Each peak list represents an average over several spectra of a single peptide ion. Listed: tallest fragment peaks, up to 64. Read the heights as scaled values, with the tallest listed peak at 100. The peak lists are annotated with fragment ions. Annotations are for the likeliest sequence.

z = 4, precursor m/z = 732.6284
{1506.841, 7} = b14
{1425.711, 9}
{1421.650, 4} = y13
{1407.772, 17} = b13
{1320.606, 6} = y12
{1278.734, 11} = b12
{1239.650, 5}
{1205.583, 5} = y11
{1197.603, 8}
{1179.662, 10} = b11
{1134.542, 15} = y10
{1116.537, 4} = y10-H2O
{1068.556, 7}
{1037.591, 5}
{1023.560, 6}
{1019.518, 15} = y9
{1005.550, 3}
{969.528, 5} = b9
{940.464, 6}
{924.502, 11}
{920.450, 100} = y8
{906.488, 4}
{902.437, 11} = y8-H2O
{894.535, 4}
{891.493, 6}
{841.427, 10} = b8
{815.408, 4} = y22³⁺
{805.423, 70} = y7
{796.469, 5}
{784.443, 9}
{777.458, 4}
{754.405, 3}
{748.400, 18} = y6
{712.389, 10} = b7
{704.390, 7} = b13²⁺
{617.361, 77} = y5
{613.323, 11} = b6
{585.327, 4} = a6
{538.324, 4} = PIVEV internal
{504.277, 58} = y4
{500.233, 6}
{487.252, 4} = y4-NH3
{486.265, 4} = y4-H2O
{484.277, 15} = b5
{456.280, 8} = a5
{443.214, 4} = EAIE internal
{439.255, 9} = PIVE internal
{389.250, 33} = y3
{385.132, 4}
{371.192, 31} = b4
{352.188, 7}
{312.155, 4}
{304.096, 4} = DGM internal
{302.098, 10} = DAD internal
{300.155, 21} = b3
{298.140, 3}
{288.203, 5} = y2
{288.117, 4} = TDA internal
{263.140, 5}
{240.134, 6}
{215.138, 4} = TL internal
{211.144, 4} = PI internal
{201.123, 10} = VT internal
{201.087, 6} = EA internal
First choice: GLEAIEVEKPIVEVTDADVDGMLDTLR (prob. 0.99)
Mods: none | Calculated mass: 2926.4845 Da | Matched intensity: 84% | Bonds covered: 22 of 26 | Taxon: Escherichia coli | Stretches of unproven order: G1-E3, P10-I11, L26-R27

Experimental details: Species sampled: Escherichia coli. The peptide ions were fragmented by HCD.